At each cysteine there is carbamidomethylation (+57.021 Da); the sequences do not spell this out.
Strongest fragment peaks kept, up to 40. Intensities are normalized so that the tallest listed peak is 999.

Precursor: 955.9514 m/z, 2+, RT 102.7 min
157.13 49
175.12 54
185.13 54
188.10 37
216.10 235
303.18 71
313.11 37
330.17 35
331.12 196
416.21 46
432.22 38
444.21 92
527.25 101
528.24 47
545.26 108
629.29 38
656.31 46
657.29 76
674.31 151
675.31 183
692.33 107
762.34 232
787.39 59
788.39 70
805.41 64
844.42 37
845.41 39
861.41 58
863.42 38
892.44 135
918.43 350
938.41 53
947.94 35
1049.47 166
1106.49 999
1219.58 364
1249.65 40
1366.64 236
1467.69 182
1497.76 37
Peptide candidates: {"NTDLTFIGMGVSGGEEGAR": "99%"}
Mods: none | Molecular formula: C79H127N23O30S | Explained intensity: 89% | Cleavages seen: 14 of 18 | Precursor neutral mass: 1909.888 Da
Assignments:
157.13 49 unassigned
175.12 54 y1
185.13 54 unassigned
188.10 37 a2
216.10 235 b2
303.18 71 y3
313.11 37 b3-H2O
330.17 35 int(TDL)
331.12 196 b3
416.21 46 a4
432.22 38 y4
444.21 92 b4
527.25 101 b5-H2O
528.24 47 unassigned
545.26 108 b5
629.29 38 unassigned
656.31 46 unassigned
657.29 76 y7-H2O
674.31 151 b6-H2O
675.31 183 y7
692.33 107 b6
762.34 232 y8
787.39 59 b7-H2O
788.39 70 b7-NH3
805.41 64 b7
844.42 37 b8-H2O
845.41 39 b8-H2O iso1
861.41 58 y9
863.42 38 unassigned
892.44 135 unassigned
918.43 350 y10
938.41 53 unassigned
947.94 35 unassigned
1049.47 166 y11
1106.49 999 y12
1219.58 364 y13
1249.65 40 unassigned
1366.64 236 y14
1467.69 182 y15
1497.76 37 unassigned

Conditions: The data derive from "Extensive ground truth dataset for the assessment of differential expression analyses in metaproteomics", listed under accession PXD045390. Proteins were proteolysed with trypsin. Spectra were recorded on Orbitrap Exploris 480 using HCD fragmentation.